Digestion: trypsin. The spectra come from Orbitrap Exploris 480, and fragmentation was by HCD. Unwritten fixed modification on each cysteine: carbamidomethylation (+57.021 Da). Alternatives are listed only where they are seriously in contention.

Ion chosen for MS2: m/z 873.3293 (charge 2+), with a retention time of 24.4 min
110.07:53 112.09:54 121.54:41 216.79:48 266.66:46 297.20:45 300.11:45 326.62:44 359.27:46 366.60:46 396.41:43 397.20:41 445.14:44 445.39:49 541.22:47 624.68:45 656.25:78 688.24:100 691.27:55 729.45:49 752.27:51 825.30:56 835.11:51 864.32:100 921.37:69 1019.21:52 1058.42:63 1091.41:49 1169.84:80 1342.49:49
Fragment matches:
- y6, 688.24
- y7 +H, 825.30
- y11, 1342.49
- b5, 541.22
- b6 +D, 656.25
- b8 +HQ, 921.37
- b9 +H, 1058.42
- b12 2+ +HGE, 691.27
- precursor-H2O 2+, 864.32
- imm(H), 110.07
Call: GSVCHDHQHHGECGE, fairly confident, 90%
Mods: only the fixed ones | Chemical formula: C67H96N26O26S2 | Calculated monoisotopic mass: 1744.6430 Da | Precursor error: +0.6 ppm | Intensity explained: 41% | Backbone bonds with an ion: 6 of 14 | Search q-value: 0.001 | Precursor neutral mass: 1744.644 Da | Peptide ends: one end was not made by the enzyme